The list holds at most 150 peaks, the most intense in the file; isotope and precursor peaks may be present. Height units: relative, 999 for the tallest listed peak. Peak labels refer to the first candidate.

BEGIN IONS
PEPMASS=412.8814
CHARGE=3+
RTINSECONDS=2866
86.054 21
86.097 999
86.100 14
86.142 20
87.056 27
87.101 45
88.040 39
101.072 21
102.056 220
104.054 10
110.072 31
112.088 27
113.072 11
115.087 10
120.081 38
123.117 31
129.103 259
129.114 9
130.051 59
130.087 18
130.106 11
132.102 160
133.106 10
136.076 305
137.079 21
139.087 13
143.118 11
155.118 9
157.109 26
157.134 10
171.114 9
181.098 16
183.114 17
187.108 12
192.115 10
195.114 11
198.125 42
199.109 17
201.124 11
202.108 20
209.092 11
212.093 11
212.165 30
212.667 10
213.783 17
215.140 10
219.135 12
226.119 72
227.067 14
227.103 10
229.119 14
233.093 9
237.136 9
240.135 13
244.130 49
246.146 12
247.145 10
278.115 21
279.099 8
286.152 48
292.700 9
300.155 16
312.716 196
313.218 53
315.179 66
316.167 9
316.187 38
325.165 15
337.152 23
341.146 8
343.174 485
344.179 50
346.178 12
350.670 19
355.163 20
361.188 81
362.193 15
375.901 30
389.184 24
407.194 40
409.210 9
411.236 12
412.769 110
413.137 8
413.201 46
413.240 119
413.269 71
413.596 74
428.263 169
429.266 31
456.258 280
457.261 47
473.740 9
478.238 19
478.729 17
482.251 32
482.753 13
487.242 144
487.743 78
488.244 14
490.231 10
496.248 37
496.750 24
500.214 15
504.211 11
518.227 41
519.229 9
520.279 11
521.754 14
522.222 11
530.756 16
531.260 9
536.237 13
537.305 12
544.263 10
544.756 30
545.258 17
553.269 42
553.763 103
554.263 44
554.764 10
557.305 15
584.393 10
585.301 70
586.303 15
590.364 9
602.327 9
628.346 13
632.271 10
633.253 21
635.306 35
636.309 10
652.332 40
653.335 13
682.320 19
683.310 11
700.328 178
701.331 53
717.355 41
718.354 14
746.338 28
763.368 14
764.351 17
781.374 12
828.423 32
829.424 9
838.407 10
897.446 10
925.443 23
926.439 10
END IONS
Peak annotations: 132.102 is y(1), 246.146 is y(2), 409.210 is y(3), 537.305 is y(4), 652.332 is y(5), 781.374 is y(6), 286.152 is b(2), 343.174 is b(3), 456.258 is b(4), 585.301 is b(5), 700.328 is b(6), 350.670 is b(6)²⁺, 828.423 is b(7), 496.248 is b(8)²⁺, 553.269 is b(9)²⁺, 229.119 is y(2)-NH3, 520.279 is y(4)-NH3, 635.306 is y(5)-NH3, 763.368 is y(6)-H2O, 764.351 is y(6)-NH3, 325.165 is b(3)-H2O, 682.320 is b(6)-H2O, 487.242 is b(8)-H2O²⁺, 544.263 is b(9)-H2O²⁺, 544.756 is b(9)-NH3²⁺, 129.114 is a(1), 315.179 is a(3), 428.263 is a(4), 557.305 is a(5), 143.118 is int. GL-CO, 171.114 is int. GL, 244.130 is int. DK, 278.115 is int. YN, 300.155 is int. EGL, 407.194 is int. DKY, 536.237 is int. EDKY, 86.097 is imm(L/I), 87.056 is imm(N), 88.040 is imm(D), 102.056 is imm(E), 112.088 is imm(R-NH3), 136.076 is imm(Y), 133.106 is y(1)+i, 137.079 is imm(Y)+i, 344.179 is b(3)+i, 429.266 is a(4)+i, 457.261 is b(4)+i, 487.743 is b(8)-H2O²⁺+i, 488.244 is b(8)-H2O²⁺+2i, 496.750 is b(8)²⁺+i, 545.258 is b(9)-NH3²⁺+i, 586.303 is b(5)+i, 636.309 is y(5)-NH3+i, 653.335 is y(5)+i, 701.331 is b(6)+i, 829.424 is b(7)+i
Rank 1: REGLEDKYNL
How sure: 0.99
Calculated monoisotopic mass: 1235.6146 Da; Precursor mass error: +6.3 ppm; Organism: Homo sapiens; Neutral mass: 1235.622 Da; Residues the ladder does not order: R1-E2

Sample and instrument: Sample source (organism): Homo sapiens. Sample details: strain: HAP1; material: cultured cells; extract: HLA class I immunopeptides (W6/32 immunoprecipitation). Protease treatment was omitted before the peptides were measured. Fragmentation was carried out by HCD, with Q Exactive HF as the instrument.